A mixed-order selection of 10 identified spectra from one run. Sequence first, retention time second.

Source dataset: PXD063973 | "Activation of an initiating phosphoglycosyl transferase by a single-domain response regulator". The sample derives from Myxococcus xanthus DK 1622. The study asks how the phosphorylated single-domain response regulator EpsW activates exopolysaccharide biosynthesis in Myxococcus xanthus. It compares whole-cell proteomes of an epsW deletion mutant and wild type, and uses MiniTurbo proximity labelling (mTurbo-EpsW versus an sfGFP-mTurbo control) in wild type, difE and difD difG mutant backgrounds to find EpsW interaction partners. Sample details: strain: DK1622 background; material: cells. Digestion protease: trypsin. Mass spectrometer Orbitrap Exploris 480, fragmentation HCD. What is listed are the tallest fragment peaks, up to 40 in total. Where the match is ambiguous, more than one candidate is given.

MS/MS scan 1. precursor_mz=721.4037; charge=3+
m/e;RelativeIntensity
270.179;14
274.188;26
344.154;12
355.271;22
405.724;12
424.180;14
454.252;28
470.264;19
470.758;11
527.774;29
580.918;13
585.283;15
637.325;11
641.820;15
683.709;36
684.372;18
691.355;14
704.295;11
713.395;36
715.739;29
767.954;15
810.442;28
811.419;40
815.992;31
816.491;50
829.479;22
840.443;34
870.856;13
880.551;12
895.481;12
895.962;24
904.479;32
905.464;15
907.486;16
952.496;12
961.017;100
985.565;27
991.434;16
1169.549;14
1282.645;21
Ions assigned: 355.271 b3, 470.264 y8²⁺, 527.774 y9²⁺, 585.283 y10²⁺, 641.820 y11²⁺, 683.709 y18³⁺, 691.355 y12²⁺, 715.739 precursor-NH3³⁺, 811.419 y7, 840.443 y15²⁺, 880.551 b8, 895.481 y16-H2O²⁺, 895.962 y16-NH3²⁺, 904.479 y16²⁺, 952.496 y17-NH3²⁺, 961.017 y17²⁺, 1169.549 y10, 1282.645 y11
Proposed sequence: LKLQNALVIDDKGNTNLHR, 0.99
Eluted at 20.0 min

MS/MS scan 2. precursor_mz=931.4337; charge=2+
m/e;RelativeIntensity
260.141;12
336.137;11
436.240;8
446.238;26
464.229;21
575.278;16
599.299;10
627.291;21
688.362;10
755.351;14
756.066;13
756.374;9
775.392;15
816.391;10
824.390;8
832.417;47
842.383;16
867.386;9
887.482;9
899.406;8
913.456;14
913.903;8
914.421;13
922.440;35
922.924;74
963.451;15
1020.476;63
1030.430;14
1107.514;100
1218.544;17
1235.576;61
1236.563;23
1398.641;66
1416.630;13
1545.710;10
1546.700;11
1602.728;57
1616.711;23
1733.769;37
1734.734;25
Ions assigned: 260.141 b2, 336.137 MGF internal, 436.240 a4, 446.238 y4, 464.229 b4, 575.278 y5, 599.299 a5, 627.291 b5, 688.362 y6, 755.351 b6, 775.392 y7, 824.390 b7-H2O, 832.417 y8, 842.383 b7, 867.386 y16²⁺, 899.406 b8, 922.440 precursor-H2O²⁺, 922.924 precursor-NH3²⁺, 963.451 y9, 1020.476 y10, 1030.430 b9, 1107.514 y11, 1218.544 y12-NH3, 1235.576 y12, 1398.641 y13, 1416.630 b13, 1545.710 y14, 1546.700 y14 iso1, 1602.728 y15, 1616.711 b15, 1733.769 y16
Proposed sequence: KMGFYQSGMGSLEAEAR, 0.99
Eluted at 22.9 min

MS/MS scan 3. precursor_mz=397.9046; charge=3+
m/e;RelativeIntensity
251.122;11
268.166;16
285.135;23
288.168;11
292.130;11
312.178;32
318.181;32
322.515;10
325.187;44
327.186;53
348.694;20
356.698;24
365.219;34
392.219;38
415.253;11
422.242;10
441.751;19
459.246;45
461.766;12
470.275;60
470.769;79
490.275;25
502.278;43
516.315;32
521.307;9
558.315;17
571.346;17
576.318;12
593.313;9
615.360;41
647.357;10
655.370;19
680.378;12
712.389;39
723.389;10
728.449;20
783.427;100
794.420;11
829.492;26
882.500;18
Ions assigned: 268.166 PVA internal, 312.178 y2, 325.187 PVAG internal, 327.186 y9³⁺, 356.698 y6²⁺, 392.219 y7²⁺, 422.242 PVAGP internal, 441.751 y8²⁺, 459.246 y3, 490.275 y9²⁺, 521.307 PVAGPV internal, 558.315 y4, 655.370 y5, 712.389 y6, 783.427 y7, 882.500 y8
Proposed sequence: LVPVAGPVFHR, 0.99
Eluted at 22.6 min

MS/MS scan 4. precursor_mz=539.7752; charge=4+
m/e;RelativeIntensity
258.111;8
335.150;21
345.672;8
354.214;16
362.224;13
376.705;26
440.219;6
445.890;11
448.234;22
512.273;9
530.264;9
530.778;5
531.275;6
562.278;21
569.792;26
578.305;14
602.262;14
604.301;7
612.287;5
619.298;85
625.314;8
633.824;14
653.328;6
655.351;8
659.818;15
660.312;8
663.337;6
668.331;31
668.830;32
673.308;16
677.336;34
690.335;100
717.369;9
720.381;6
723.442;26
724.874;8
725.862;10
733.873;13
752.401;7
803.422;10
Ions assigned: 335.150 y2, 345.672 y6²⁺, 354.214 b3, 448.234 y3, 512.273 b9²⁺, 562.278 y4, 569.792 b10²⁺, 619.298 y5, 633.824 b11²⁺, 653.328 b6, 668.331 b12-H2O²⁺, 668.830 b12-NH3²⁺, 673.308 y6-NH3, 677.336 b12²⁺, 690.335 y6, 724.874 b13-H2O²⁺, 733.873 b13²⁺, 803.422 y7
Proposed sequence: KPQPSDKEIDQSLAGNLC[+57.0215]R, 0.99
Eluted at 17.8 min

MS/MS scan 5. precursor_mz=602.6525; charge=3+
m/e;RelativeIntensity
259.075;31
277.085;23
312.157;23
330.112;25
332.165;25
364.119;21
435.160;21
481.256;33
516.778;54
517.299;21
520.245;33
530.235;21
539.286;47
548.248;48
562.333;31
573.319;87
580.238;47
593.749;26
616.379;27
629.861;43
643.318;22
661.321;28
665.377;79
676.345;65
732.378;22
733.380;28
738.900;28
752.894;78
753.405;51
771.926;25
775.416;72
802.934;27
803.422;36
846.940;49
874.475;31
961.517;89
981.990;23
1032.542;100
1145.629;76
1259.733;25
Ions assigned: 259.075 EM[+15.9949]-H2O internal, 277.085 EM[+15.9949] internal, 312.157 b3-H2O, 332.165 M[+15.9949]AL internal, 364.119 SEM[+15.9949] internal, 481.256 y8²⁺, 516.778 y9²⁺, 520.245 a5, 530.235 b5-H2O, 539.286 y4, 548.248 b5, 573.319 y10²⁺, 629.861 y11²⁺, 643.318 b6-H2O, 661.321 b6, 665.377 y12²⁺, 676.345 y5, 738.900 y13²⁺, 775.416 y6, 803.422 y14²⁺, 846.940 y15²⁺, 874.475 y7, 961.517 y8, 1032.542 y9, 1145.629 y10
Proposed sequence: LSEM[+15.9949]ALLASVVHTYQK, 0.99
Eluted at 32.5 min

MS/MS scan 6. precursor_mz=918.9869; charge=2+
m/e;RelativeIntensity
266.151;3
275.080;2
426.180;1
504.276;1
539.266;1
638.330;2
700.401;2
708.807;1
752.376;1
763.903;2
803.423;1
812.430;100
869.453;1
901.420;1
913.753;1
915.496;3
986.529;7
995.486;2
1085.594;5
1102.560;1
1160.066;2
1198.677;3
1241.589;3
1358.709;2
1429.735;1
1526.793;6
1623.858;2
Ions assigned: 266.151 PPA internal, 426.180 PPAC[+57.0215] internal, 504.276 y4, 539.266 PPAC[+57.0215]L internal, 638.330 PPAC[+57.0215]LV internal, 700.401 y6, 752.376 b7, 763.903 y14²⁺, 803.423 y15-H2O²⁺, 812.430 y15²⁺, 869.453 y16²⁺, 915.496 y8, 986.529 y9, 1085.594 y10, 1198.677 y11, 1358.709 y12, 1429.735 y13, 1526.793 y14, 1623.858 y15
Proposed sequence: VNPPAC[+57.0215]LVATNPVTLDR, 0.99
Eluted at 27.7 min

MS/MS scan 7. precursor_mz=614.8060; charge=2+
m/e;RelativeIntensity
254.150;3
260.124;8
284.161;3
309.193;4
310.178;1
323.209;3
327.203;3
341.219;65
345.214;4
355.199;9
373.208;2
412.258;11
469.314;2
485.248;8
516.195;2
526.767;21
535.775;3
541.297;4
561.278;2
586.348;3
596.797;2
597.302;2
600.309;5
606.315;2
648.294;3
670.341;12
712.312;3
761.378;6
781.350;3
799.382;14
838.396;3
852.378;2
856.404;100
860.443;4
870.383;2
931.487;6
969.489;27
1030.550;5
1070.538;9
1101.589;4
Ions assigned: 260.124 b3, 323.209 y3-H2O, 341.219 y3, 345.214 a4, 355.199 b4-H2O, 373.208 b4, 412.258 y4, 485.248 y9²⁺, 526.767 y10-H2O²⁺, 535.775 y10²⁺, 541.297 y5, 670.341 y6, 799.382 y7, 838.396 y8-H2O, 856.404 y8, 870.383 b9-H2O, 969.489 y9, 1070.538 y10
Proposed sequence: ASTLGEEEAPPK, 0.99
Looks chimeric with: KAVAVLSEQER (2+), giving 469.314 b5, 648.294 y5, 761.378 y6, 860.443 y7, 931.487 y8, 1030.550 y9, 1101.589 y10
Eluted at 12.8 min

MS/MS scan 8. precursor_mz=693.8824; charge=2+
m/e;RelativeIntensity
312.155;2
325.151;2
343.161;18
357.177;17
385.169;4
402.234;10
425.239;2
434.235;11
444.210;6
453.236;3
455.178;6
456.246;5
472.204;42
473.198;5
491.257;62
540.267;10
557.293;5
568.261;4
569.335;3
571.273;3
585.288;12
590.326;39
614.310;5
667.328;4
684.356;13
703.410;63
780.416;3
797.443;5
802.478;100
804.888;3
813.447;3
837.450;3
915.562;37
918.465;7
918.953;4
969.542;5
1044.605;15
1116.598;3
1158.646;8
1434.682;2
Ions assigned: 325.151 b3-H2O, 343.161 b3, 357.177 LNE internal, 434.235 y4, 444.210 a4, 455.178 b4-NH3, 456.246 NEIV internal, 472.204 b4, 491.257 y5, 557.293 a5, 568.261 b5-NH3, 585.288 b5, 590.326 y6, 667.328 b6-NH3, 684.356 b6, 703.410 y7, 780.416 b7-NH3, 797.443 b7, 802.478 y8, 915.562 y9, 1044.605 y10, 1158.646 y11
Proposed sequence: DLNEIVLVGGTTR, 0.99
Looks chimeric with: IMAGVDTEFFGVAKPDPSAK (3+), giving 402.234 y4, 614.310 y6, 813.447 y8, 969.542 y10, 1116.598 y11
Eluted at 28.5 min

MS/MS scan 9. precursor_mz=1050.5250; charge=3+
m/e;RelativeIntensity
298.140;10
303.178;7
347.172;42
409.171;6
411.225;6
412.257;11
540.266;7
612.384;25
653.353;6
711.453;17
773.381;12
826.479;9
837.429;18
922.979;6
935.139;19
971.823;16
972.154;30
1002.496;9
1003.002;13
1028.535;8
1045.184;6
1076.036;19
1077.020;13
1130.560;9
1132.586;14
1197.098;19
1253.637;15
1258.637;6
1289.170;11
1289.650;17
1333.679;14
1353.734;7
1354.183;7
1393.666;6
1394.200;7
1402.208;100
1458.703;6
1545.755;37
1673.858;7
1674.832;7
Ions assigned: 298.140 PEA internal, 303.178 y3, 347.172 b3, 411.225 PEAL internal, 540.266 PEALE internal, 612.384 y6, 653.353 PEALEL internal, 711.453 y7, 773.381 y15²⁺, 826.479 y8, 837.429 y16²⁺, 935.139 y26³⁺, 1002.496 y19²⁺, 1003.002 y19²⁺ iso1, 1028.535 y10, 1076.036 y20²⁺, 1132.586 y21²⁺, 1197.098 y22²⁺, 1253.637 y23²⁺, 1258.637 y12-H2O, 1333.679 y13, 1402.208 y26²⁺, 1458.703 b13-H2O, 1545.755 y15, 1673.858 y16
Proposed sequence: FAQPEALELFC[+57.0215]AVKPDGTFSDDVPLVAGR, 0.99
Eluted at 38.6 min

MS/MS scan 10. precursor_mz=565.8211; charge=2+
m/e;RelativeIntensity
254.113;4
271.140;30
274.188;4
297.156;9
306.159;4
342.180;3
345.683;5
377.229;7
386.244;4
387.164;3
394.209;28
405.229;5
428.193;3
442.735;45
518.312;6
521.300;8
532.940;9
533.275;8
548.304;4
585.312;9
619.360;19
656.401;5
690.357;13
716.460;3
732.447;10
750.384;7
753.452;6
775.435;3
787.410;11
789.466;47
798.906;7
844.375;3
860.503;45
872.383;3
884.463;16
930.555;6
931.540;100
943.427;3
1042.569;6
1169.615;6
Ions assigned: 254.113 b3-NH3, 271.140 b3, 306.159 y2, 342.180 b4, 405.229 y3, 518.312 y4, 521.300 y10-H2O²⁺, 619.360 y5, 732.447 y6, 789.466 y7, 860.503 y8, 931.540 y9, 1042.569 y10-NH3
Proposed sequence: AQAAGLTLVMR, 0.99
Eluted at 25.7 min